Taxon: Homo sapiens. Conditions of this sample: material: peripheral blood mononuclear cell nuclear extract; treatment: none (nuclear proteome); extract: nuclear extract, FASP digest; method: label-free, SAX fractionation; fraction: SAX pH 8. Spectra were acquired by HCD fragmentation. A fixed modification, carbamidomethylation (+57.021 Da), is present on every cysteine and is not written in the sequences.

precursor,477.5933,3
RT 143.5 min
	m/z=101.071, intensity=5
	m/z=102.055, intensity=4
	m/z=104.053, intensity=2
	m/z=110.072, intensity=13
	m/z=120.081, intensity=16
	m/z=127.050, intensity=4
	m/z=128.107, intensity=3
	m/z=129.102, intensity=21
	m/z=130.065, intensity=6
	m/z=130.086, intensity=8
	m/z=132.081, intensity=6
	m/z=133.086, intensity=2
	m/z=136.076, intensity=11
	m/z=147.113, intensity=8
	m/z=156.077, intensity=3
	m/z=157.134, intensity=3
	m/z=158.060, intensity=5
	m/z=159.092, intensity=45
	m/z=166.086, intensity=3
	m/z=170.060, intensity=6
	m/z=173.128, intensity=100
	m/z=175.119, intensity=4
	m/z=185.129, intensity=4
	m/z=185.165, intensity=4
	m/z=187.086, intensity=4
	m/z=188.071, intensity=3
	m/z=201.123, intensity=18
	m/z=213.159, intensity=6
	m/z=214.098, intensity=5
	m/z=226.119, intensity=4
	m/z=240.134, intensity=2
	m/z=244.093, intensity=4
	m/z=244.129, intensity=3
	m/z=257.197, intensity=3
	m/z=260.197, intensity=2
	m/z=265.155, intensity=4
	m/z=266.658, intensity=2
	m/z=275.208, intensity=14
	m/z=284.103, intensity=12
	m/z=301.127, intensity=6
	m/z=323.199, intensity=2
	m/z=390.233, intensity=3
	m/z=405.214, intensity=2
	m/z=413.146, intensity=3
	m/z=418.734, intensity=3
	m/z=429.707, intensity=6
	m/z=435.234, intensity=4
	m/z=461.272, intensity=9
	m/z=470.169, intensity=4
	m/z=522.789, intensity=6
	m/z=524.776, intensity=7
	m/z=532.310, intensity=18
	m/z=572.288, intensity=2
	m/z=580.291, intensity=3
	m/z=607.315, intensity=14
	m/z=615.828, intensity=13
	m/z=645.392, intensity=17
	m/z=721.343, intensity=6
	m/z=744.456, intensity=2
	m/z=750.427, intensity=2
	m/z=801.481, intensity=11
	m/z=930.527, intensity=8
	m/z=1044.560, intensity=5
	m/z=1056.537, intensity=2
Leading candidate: SLWNEGVLAADKK
Confidence in the match: confident, 99%
Runners-up: nothing close
Mods: none
Chemical formula: C64H103N17O20
Explained intensity: 68%
Cleavages seen: 11 of 12
Neutral mass: 1429.758 Da
Stretches of unproven order: S1-L2
Matched peaks: 147.113 y1 +K, 275.208 y2 +K, 390.233 y3 +D, 461.272 y4 +A, 532.310 y5 +A, 266.658 y5(2+), 645.392 y6 +L, 323.199 y6(2+), 744.456 y7 +V, 801.481 y8 +G, 930.527 y9 +E, 1044.560 y10 +N, 522.789 y10(2+), 615.828 y11(2+) +W, 201.123 b2 +SL, 129.102 y1-H2O, 130.086 y1-NH3, 257.197 y2-H2O, 607.315 y11-NH3(2+), 173.128 a2, 157.134 int. LA-CO, 185.129 int. LA, 185.165 int. VL-CO, 213.159 int. VL, 244.093 int. NE, 244.129 int. DK, 301.127 int. WN, 102.055 imm(E), 159.092 imm(W)